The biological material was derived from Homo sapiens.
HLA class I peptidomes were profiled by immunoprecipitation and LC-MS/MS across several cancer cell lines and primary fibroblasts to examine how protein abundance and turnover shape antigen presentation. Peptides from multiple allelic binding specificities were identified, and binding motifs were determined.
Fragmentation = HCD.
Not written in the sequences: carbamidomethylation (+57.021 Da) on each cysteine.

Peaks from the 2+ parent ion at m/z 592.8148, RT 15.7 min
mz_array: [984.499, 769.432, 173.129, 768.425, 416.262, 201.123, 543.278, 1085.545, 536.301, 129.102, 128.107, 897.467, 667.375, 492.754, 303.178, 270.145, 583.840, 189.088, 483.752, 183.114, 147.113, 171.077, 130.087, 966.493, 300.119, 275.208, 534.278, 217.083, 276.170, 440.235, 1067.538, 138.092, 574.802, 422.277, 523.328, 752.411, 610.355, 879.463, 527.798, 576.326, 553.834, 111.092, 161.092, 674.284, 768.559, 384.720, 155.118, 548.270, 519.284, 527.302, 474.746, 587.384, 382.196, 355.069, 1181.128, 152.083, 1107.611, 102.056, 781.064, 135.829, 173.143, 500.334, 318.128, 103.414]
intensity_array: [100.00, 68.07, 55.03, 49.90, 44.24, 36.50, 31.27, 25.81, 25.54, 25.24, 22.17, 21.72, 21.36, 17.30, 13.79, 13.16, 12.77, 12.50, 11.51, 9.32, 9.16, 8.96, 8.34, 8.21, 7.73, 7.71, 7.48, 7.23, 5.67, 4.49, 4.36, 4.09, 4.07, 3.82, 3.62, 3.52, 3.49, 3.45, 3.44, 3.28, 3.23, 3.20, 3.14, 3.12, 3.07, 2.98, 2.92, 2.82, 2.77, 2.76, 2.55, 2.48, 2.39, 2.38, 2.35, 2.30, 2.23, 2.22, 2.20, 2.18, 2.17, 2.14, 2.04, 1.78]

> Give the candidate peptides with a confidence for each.
VTSETGSTFKK
Match confidence: confident, 99%

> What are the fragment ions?
984.50 -> y9 | 173.13 -> a2 | 768.43 -> y7 | 201.12 -> b2 | 543.28 -> y10++ | 1085.55 -> y10 | 129.10 -> y1-H2O | 897.47 -> y8 | 667.38 -> y6 | 492.75 -> y9++ | 270.15 -> b3-H2O | 189.09 -> TS internal | 483.75 -> y9-H2O++ | 183.11 -> b2-H2O | 147.11 -> y1 | 171.08 -> TS-H2O internal | 130.09 -> y1-NH3 | 966.49 -> y9-H2O | 300.12 -> TSE-H2O internal | 275.21 -> y2 | 534.28 -> y10-H2O++ | 217.08 -> SE internal | 276.17 -> FK internal | 440.24 -> y8-H2O++ | 1067.54 -> y10-H2O | 422.28 -> y3 | 523.33 -> y4 | 610.36 -> y5 | 879.46 -> y8-H2O | 161.09 -> TS-CO internal | 384.72 -> y7++ | 102.06 -> immonium E | 318.13 -> TSE internal

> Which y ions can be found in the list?
y1, y2, y3, y4, y5, y6, y7, y8, y9 and y10.

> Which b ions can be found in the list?
b2.

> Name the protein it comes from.
A-kinase anchor protein 12 (AKAP12, Q02952), residues 288 to 298.

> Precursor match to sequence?
Calc. m/z 592.8115, error +5.5 ppm.